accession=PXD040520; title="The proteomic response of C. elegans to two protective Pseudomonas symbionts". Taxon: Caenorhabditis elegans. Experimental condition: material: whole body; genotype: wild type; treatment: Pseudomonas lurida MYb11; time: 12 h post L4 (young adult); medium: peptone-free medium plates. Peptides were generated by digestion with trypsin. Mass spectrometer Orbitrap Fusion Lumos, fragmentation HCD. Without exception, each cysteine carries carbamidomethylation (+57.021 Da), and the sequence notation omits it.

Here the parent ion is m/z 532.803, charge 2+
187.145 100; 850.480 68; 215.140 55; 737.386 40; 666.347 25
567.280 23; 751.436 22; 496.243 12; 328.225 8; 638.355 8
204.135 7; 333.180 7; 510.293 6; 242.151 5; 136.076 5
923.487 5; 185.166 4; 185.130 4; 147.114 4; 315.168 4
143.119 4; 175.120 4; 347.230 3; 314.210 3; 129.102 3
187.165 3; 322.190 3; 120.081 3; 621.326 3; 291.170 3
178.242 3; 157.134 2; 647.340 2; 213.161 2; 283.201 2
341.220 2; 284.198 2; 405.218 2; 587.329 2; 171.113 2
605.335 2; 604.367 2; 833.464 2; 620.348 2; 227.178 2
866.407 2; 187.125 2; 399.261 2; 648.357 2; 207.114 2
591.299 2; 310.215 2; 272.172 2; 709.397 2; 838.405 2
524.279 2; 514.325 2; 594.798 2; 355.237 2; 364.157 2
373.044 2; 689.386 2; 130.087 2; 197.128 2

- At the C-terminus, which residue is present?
  Lysine [K].

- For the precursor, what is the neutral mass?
  In daltons, 1063.591, from (m/z − 1.00728) × 2.

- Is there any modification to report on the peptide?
  None.

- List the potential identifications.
  TLLAVAYEGK
Certainty: 0.99

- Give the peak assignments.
  y(1) (147.114), y(2) (204.135), y(3) (333.180), y(4) (496.243), y(5) (567.280), y(6) (666.347), y(7) (737.386), y(8) (850.480), b(2) (215.140), b(3) (328.225), b(4) (399.261), y(1)-H2O (129.102), y(1)-NH3 (130.087), y(3)-H2O (315.168), b(2)-H2O (197.128), b(3)-H2O (310.215), a(2) (187.145), internal AV-CO (143.119), internal LA-CO (157.134), internal AV (171.113), internal LA (185.130), internal LL (227.178), internal AVA (242.151), internal LAV (284.198), internal LAVA (355.237), internal AVAY (405.218), immonium Y (136.076)